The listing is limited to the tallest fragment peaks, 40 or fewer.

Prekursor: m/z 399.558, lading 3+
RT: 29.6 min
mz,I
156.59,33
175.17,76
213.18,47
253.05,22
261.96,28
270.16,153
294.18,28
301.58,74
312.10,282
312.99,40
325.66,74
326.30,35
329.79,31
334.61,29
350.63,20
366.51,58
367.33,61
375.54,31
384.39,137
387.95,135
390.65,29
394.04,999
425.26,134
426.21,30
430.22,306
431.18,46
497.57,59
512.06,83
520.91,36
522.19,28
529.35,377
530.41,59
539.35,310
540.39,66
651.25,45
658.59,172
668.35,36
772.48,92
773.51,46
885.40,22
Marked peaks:
mz,ion
175.17,y1 +R
312.10,y2 +H
156.59,y2^2+
425.26,y3 +L
213.18,y3^2+
539.35,y4 +N
270.16,y4^2+
668.35,y5 +E
384.39,y6^2+ +V
430.22,b2 +[TMT6plex]-AE
529.35,b3 +V
658.59,b4 +E
329.79,b4^2+
772.48,b5 +N
885.40,b6 +L
512.06,b7^2+ +H
294.18,y2-H2O
426.21,y3 iso1
431.18,b2 iso1
530.41,b3 iso1
540.39,y4 iso1
773.51,b5 iso1
Candidate peptides:
1. [TMT6plex]-AEVENLHR [99%]
Intensity explained: 59%
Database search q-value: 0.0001
Organism: Mus musculus
Neutral mass: 1195.652 Da

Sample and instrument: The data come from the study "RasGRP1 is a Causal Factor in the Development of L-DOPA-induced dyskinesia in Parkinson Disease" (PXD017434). This sample is of Mus musculus origin. Sample details: material: striatum; treatment: L-DOPA; extract: phosphopeptide enrichment (Fe-NTA). The digesting enzyme was trypsin. Mass spectrometer: Orbitrap Fusion. Fragmentation method: CID. Fragment m/z values are accurate only to about 0.5.